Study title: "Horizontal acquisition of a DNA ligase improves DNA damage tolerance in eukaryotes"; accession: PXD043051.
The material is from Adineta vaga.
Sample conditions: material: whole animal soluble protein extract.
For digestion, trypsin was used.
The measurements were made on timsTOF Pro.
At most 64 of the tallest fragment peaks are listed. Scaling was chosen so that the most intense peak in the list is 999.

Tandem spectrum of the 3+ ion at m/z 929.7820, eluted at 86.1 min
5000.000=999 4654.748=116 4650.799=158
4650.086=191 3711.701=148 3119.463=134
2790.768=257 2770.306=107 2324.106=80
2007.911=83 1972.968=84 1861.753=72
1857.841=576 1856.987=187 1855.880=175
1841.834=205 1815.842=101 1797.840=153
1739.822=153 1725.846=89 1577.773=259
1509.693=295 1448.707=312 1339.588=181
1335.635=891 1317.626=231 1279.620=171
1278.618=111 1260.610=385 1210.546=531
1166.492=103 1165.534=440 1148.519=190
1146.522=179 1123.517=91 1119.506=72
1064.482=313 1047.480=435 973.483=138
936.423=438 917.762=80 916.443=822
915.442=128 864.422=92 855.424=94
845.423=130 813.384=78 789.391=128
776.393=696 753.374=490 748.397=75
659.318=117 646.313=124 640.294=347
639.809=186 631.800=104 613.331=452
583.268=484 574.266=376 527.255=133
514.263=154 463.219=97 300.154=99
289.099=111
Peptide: RLEDVYC(+57.02)QTIGLEYMYINSYEK (high)
PTMs: carbamidomethylation on C7; Formula: C124H187N29O40S2; Theoretical neutral mass: 2786.2932 Da; Order taken from the database: R1-D4, N18-K22
Peak annotations: 640.294: y5, 753.374: y6, 916.443: y7, 1047.480: y8, 1210.546: y9, 1339.588: y10, 1509.693: y12, 514.263: b4, 613.331: b5, 776.393: b6, 936.423: b7, 1064.482: b8, 1165.534: b9, 583.268: b9++, 1278.618: b10, 639.809: b10++, 1335.635: b11, 1448.707: b12, 1577.773: b13, 789.391: b13++, 574.266: b9-H2O++, 1260.610: b10-H2O, 1317.626: b11-H2O, 659.318: b11-H2O++, 748.397: a6, 289.099: internal C(+57.02)Q, 300.154: internal GLE, 463.219: internal GLEY, 1279.620: b10 iso1